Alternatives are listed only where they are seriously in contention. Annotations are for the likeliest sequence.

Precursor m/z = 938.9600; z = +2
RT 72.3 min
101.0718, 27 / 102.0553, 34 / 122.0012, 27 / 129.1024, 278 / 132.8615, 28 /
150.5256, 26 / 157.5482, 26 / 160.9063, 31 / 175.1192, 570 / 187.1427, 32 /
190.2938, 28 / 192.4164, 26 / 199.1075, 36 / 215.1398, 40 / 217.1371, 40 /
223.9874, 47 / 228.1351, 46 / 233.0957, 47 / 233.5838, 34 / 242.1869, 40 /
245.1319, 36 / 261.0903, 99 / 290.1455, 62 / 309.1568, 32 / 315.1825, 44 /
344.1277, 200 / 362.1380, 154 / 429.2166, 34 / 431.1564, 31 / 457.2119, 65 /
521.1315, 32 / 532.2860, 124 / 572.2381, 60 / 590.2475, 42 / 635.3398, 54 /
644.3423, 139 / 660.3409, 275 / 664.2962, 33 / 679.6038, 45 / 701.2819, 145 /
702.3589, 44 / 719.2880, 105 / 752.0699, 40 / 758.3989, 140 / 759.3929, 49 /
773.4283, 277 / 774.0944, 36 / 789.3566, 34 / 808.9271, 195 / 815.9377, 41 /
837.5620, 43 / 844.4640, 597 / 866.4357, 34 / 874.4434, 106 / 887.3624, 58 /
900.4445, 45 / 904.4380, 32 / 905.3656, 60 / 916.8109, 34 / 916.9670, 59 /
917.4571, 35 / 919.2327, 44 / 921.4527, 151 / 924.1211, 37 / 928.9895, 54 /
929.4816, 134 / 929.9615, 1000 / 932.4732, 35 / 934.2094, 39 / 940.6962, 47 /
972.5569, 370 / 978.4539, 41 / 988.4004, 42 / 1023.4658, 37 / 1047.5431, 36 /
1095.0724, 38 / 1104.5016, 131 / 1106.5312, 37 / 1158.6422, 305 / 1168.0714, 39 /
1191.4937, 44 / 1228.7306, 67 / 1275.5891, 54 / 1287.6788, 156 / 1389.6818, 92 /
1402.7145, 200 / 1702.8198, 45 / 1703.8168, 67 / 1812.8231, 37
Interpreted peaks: 101.07 -> Q immonium, 102.06 -> a1, 175.12 -> y1, 187.14 -> internal TL-CO, 215.14 -> internal TL, 233.10 -> a2, 261.09 -> b2, 290.15 -> y2, 315.18 -> internal WK, 344.13 -> b3-H2O, 362.14 -> b3, 431.16 -> internal DEW, 457.21 -> b4-H2O, 532.29 -> y4, 572.24 -> b5-H2O, 590.25 -> b5, 635.34 -> y10-H2O++, 644.34 -> y10++, 660.34 -> y5, 701.28 -> b6-H2O, 719.29 -> b6, 758.40 -> y12++, 773.43 -> y6, 808.93 -> y13++, 844.46 -> y7, 874.44 -> y14++, 887.36 -> b7-H2O, 905.37 -> b7, 929.96 -> precursor-H2O++, 972.56 -> y8, 1104.50 -> b9, 1158.64 -> y9, 1287.68 -> y10, 1402.71 -> y11, 1702.82 -> b14, 1703.82 -> b14 13C
Match: EMTLDEWKAIQNKDR [0.90]
Modified residues: none | Calculated monoisotopic mass: 1875.9149 Da | Error: -5.0 ppm | Source protein: SERPINE1 mRNA-binding protein 1 (SERBP1, Q8NC51) | Organism: Homo sapiens | Neutral mass: 1875.905 Da

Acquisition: The sample was taken from Homo sapiens. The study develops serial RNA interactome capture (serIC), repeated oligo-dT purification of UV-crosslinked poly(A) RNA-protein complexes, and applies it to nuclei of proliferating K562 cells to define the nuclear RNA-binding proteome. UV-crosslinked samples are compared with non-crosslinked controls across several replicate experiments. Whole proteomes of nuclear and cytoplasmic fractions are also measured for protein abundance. The sample: strain: K562; material: cytoplasmic fraction; extract: total protein; method: nanoLC-MS/MS Q Exactive Plus, data-dependent. The digesting enzyme was trypsin. The fragments were produced by HCD.